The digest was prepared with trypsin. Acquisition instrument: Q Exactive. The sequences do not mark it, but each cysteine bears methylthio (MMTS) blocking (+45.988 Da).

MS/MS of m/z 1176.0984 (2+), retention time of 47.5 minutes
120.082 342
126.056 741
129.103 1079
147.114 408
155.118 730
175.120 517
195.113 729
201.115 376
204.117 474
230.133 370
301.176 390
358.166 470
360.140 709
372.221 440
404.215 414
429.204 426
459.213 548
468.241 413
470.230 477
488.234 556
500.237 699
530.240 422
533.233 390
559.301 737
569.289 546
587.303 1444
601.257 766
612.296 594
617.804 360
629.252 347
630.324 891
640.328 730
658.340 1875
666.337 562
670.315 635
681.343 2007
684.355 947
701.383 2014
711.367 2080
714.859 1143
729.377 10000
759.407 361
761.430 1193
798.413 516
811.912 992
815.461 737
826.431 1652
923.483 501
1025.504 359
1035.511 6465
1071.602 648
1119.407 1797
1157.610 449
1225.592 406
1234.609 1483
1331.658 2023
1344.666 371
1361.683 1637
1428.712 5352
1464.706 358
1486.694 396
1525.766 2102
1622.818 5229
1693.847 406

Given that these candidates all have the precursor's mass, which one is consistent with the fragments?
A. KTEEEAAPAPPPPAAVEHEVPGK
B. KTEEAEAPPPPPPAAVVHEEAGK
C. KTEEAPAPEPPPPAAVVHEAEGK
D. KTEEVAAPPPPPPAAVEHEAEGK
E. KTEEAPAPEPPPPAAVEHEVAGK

(D)
The number of matched b and y ions is 4 for A, 4 for B, 4 for C, 20 for D and 2 for E.

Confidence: 99%
Matched peaks: y1-H2O 129.103, y1 147.114, internal-PP 195.113, internal-TEE 360.140, y4 404.215, b4-H2O 470.230, b4 488.234, b11 2+ 559.301, b5 587.303, y12 2+ 617.804, b6-H2O 640.328, b6 658.340, y13 2+ 666.337, y6 670.315, a7 701.383, b7-H2O 711.367, y14 2+ 714.859, b7 729.377, y16 2+ 811.912, b8 826.431, b9 923.483, y12 1234.609, y13 1331.658, y14 1428.712, y15 1525.766, y16 1622.818, y17 1693.847